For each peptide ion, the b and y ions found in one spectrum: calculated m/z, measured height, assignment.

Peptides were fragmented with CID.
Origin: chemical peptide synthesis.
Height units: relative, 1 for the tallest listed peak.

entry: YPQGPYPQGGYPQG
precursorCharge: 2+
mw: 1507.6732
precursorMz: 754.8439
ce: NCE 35
mz_values: [301.151, 389.182, 464.214, 578.257, 706.315, 803.368, 931.431, 988.452, 1045.474, 1120.506, 1208.537]
intensity_values: [0.41, 0.02, 0.02, 0.05, 0.19, 0.12, 0.06, 0.02, 0.05, 0.02, 1.00]
label: ["y3+", "b3+", "y4+", "y6+", "y7+", "y8+", "b8+", "b9+", "b10+", "y11+", "b11+"]

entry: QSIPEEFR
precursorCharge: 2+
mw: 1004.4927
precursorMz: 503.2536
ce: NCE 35
mz_values: [175.119, 216.098, 322.187, 329.182, 339.166, 395.708, 426.235, 451.230, 580.273, 677.325, 790.409]
intensity_values: [0.01, 0.05, 0.09, 0.14, 1.00, 0.03, 0.01, 0.05, 0.03, 0.65, 0.05]
label: ["y1+", "b2+", "y2+", "b3+", "y5++", "y6++", "b4+", "y3+", "y4+", "y5+", "y6+"]

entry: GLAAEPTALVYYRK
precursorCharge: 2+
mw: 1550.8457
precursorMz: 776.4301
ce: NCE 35
mz_values: [242.150, 303.214, 313.187, 442.230, 466.277, 539.282, 555.819, 620.340, 629.341, 640.330, 655.859, 691.377, 703.377, 711.367, 728.409, 747.919, 824.451, 841.493, 912.530, 923.520, 1013.578, 1086.583, 1110.631, 1239.673, 1310.710, 1381.747, 1405.747]
intensity_values: [0.03, 0.02, 0.02, 0.07, 0.05, 0.01, 0.20, 0.06, 0.20, 0.03, 0.07, 0.18, 0.03, 0.07, 0.12, 0.04, 0.03, 0.09, 0.05, 0.04, 0.04, 0.01, 1.00, 0.09, 0.04, 0.01, 0.03]
label: ["b3+", "y2+", "b4+", "b5+", "y3+", "b6+", "y9++", "y10++", "y4+", "b7+", "y11++", "y12++", "b13++", "b8+", "y5+", "y13++", "b9+", "y6+", "y7+", "b10+", "y8+", "b11+", "y9+", "y10+", "y11+", "y12+", "b13+"]

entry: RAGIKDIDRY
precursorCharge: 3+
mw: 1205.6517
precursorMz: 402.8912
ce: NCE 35
mz_values: [182.081, 199.629, 227.108, 228.146, 263.677, 283.650, 285.167, 321.190, 338.182, 341.164, 377.732, 398.251, 435.246, 453.209, 461.753, 490.264, 513.296, 526.346, 566.293, 641.373, 681.320, 809.415]
intensity_values: [0.03, 0.05, 0.01, 0.03, 0.04, 0.03, 0.20, 0.95, 0.24, 0.05, 0.19, 0.34, 0.16, 0.78, 0.01, 0.01, 0.05, 0.47, 0.61, 0.08, 1.00, 0.03]
label: ["y1+", "b4++", "y3++", "b2+", "b5++", "y4++", "b3+", "b6++", "y2+", "y5++", "b7++", "b4+", "b8++", "y3+", "y7++", "y8++", "b9++", "b5+", "y4+", "b6+", "y5+", "y6+"]

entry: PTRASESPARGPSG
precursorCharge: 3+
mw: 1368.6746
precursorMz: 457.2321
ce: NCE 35
mz_values: [199.108, 257.143, 260.124, 317.146, 321.172, 321.664, 355.209, 364.688, 413.706, 426.246, 429.209, 449.225, 473.247, 513.278, 527.275, 544.284, 555.786, 586.294, 641.337, 642.321, 647.829, 728.369, 729.353]
intensity_values: [0.01, 0.02, 0.01, 0.04, 1.00, 0.47, 0.03, 0.67, 0.08, 0.16, 0.03, 0.05, 0.04, 0.03, 0.12, 0.11, 0.09, 0.03, 0.49, 0.33, 0.24, 0.07, 0.48]
label: ["b2+", "b5++", "y3+", "y4+", "y7++", "b6++", "b3+", "y8++", "b8++", "b4+", "y9++", "b9++", "y5+", "b5+", "b10++", "y6+", "b11++", "y12++", "y7+", "b6+", "b13++", "y8+", "b7+"]

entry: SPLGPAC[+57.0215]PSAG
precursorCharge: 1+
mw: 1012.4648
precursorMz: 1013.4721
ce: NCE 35
mz_values: [491.192, 523.287, 562.229, 659.282, 683.318, 716.303, 780.371, 829.387, 867.403, 926.440, 938.440]
intensity_values: [0.78, 0.22, 0.05, 0.39, 0.12, 1.00, 0.02, 0.43, 0.03, 0.08, 0.10]
label: ["y5+", "b6+", "y6+", "y7+", "b7+", "y8+", "b8+", "y9+", "b9+", "y10+", "b10+"]